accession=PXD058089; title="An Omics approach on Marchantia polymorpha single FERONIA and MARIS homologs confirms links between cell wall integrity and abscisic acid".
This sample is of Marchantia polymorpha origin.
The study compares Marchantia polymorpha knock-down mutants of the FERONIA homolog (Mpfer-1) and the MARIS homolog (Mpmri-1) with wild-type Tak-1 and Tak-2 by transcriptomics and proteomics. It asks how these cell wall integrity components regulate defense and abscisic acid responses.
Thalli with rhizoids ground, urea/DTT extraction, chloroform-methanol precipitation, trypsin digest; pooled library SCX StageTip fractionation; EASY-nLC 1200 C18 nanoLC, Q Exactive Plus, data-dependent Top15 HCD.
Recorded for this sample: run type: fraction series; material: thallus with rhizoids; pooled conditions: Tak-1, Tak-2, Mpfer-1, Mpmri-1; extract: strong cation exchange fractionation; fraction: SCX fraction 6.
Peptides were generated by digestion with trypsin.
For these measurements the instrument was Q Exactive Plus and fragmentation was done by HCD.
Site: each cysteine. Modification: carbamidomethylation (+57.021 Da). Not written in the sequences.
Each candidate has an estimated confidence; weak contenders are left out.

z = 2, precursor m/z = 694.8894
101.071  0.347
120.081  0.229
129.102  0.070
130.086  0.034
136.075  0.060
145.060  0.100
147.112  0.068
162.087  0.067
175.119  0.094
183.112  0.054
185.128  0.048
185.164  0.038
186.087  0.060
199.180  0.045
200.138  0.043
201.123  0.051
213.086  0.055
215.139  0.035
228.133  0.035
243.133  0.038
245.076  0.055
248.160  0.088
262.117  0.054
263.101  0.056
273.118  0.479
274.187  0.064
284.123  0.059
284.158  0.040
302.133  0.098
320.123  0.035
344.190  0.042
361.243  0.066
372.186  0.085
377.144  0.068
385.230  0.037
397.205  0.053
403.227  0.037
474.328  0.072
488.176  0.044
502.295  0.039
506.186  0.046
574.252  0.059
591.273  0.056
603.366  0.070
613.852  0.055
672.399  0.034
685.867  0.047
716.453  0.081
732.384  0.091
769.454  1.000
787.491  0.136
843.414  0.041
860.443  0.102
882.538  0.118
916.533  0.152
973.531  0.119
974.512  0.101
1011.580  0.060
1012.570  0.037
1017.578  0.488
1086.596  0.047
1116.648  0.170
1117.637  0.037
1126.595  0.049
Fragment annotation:
y1: 147.112
y2: 248.160
y3: 361.243
y4: 474.328
y5: 603.366
y6: 716.453
y7: 787.491
y8: 916.533
y9: 1017.578
y10: 1116.648
b2: 145.060
b3: 273.118
b4: 372.186
y1-H2O: 129.102
y1-NH3: 130.086
y11-H2O 2+: 613.852
a4: 344.190
int. TEA-H2O: 284.123
int. TEA: 302.133
imm(Q): 101.071
Hits: {"SGQVTEALELLTK": "90%"}
PTMs: none
Molecular formula: C60H105N15O22
Precursor mass error: +6.0 ppm
Explained intensity: 44%
Bond coverage: 11 of 12
Protein match: Pentacotripeptide-repeat region of PRORP domain-containing protein (AXG93_731s1110, A0A176VNS6)
Location: 725-737
Protein's organism: Marchantia polymorpha
Measured neutral mass: 1387.764 Da
Looks chimeric with: GGFDELPGLVEVR (2+, m/z 694.36): y1 175.119, b3 262.117, y2 274.187, b4 377.144, y3 403.227, y4 502.295, b5 506.186, y6 672.399, y7 769.454, y8 882.538, y9 1011.580